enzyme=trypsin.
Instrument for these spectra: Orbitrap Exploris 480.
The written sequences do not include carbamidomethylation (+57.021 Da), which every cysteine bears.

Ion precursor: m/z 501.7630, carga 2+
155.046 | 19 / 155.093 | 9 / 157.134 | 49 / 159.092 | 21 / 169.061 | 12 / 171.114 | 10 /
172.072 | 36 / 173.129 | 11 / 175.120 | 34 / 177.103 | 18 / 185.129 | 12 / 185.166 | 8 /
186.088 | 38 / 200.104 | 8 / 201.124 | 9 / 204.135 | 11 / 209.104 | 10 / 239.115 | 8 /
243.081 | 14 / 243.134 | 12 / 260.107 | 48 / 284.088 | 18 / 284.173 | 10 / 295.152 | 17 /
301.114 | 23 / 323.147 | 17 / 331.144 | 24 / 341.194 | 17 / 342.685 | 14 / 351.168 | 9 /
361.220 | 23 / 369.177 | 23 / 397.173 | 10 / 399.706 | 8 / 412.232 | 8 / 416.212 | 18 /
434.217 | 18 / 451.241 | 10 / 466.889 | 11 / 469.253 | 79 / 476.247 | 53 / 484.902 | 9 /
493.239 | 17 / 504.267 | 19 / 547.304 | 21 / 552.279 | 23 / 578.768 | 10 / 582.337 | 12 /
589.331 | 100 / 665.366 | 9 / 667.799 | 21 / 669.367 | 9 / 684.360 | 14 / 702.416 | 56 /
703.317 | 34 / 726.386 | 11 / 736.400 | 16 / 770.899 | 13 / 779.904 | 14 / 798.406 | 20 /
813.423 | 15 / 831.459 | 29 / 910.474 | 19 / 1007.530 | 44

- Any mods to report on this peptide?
  No reportable modification.

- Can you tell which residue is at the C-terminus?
  Residue: arginine (R).

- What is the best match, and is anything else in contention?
  GNELLDSVR [0.99]

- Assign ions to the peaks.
  155.046 -> b2-NH3, 172.072 -> b2, 175.120 -> y1, 284.088 -> b3-NH3, 301.114 -> b3, 361.220 -> y3, 397.173 -> b4-NH3, 476.247 -> y4, 589.331 -> y5, 702.416 -> y6, 831.459 -> y7
Likely co-fragmented peptide: MQAILEAHTPPSGSLGAGHK/4 at m/z 501.26, with 260.107 -> b2, 284.173 -> y2, 331.144 -> b3, 341.194 -> y3, 412.232 -> y4, 469.253 -> y5, 582.337 -> y6, 669.367 -> y7, 726.386 -> y8, 813.423 -> y9, 910.474 -> y10, 1007.530 -> y11